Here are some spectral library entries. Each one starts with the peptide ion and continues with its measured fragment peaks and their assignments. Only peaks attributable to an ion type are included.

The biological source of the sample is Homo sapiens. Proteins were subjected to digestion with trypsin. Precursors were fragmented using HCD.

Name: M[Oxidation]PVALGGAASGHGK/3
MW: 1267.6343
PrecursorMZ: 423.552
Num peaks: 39
101.0715 20 GA-CO internal
110.0715 35 imm H
115.0507 17 GG internal
129.0662 13 GA internal
129.1024 57 y1-H2O
130.0860 14 y1-NH3
147.1124 35 y1
159.0763 12 AS internal
169.1339 16 PV-CO internal
181.0968 16 b2-CH4SO
197.1282 47 PV internal
204.1341 12 y2
228.1340 13 LGG internal
243.1278 18 y5++
245.0951 17 b2
257.1241 7 GGAA internal
268.1650 21 PVA internal
278.6453 47 y6++
314.1634 17 y7++
342.6754 17 y8++
344.1635 18 b3
371.1840 35 y9++
398.2138 30 y4
402.2188 12 p-CH4SO+++
402.5529 17 p-CH4SO+++ M+1
415.2003 28 b4
467.2345 13 y5-H2O
485.2426 100 y5
528.2849 14 b5
538.2753 7 y6-H2O
556.2830 86 y6
578.3286 31 b7-CH4SO
585.3085 16 b6
642.3256 40 b7
649.3666 23 b8-CH4SO
684.3422 11 y8
713.3648 32 b8
741.3610 27 y9
925.4800 12 y11
Estimated confidence: 98%

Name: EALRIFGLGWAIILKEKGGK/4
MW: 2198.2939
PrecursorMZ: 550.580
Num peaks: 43
120.0811 100 imm F
129.1024 32 y1-H2O
147.1129 7 y1
157.1337 12 AL-CO internal
159.0917 33 imm W
185.1287 11 AL internal
199.1806 13 II-CO internal
216.1134 20 GW-CO internal
227.1758 8 II internal
242.1849 6 LK internal
244.1081 37 GW internal
258.1228 9 WA internal
261.1562 23 y3
298.2136 13 AII internal
315.1448 37 GWA internal
380.2422 6 y7++
389.2504 17 y4
428.2284 16 LGWA internal
436.7814 13 y8++
452.2620 88 b4-H2O
484.3123 10 ILKE internal
493.3244 14 y9++
500.2809 14 y5-H2O
518.2936 26 y5
528.8434 29 y10++
565.3460 77 b5-H2O
621.8835 11 y11++
622.3851 12 y11++ M+1
628.3779 8 y6-H2O
641.3857 6 y12-H2O++
646.3889 35 y6
650.3937 38 y12++
712.4145 14 b6-H2O
735.4456 10 y14++
735.9441 10 y14++ M+1
759.4725 38 y7
769.4362 89 b7-H2O
787.4470 9 b7
872.5571 40 y8
882.5198 10 b8-H2O
939.5436 14 b9-H2O
985.6441 19 y9
1056.6771 18 y10
Estimated confidence: 99%

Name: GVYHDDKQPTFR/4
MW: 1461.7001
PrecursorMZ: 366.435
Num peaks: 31
110.0721 19 imm H
120.0815 12 imm F
129.1030 100 a2
136.0763 27 imm Y
157.0982 4 b2
158.0924 2 y1-NH3
175.1200 17 y1
226.1198 4 QP internal
253.0942 9 HD internal
260.6481 14 y4++
273.1350 9 YH-CO internal
301.1307 30 YH internal
305.1638 3 y2-NH3
315.6724 4 y5-H2O++
322.1887 15 y2
381.8568 3 y9+++
416.1579 4 YHD internal
423.2333 16 y3
436.2151 2 y10+++
487.2179 3 DDKQ internal
495.2387 3 y8-NH3++
496.2180 3 HDDK internal
502.2814 9 y4-H2O
503.2639 3 y4-NH3
503.7540 4 y8++
520.2907 68 y4
531.1873 10 YHDD internal
563.7744 3 y9-NH3++
572.2846 3 y9++
630.3339 3 y5-H2O
631.3251 11 y5-NH3
Estimated confidence: 99%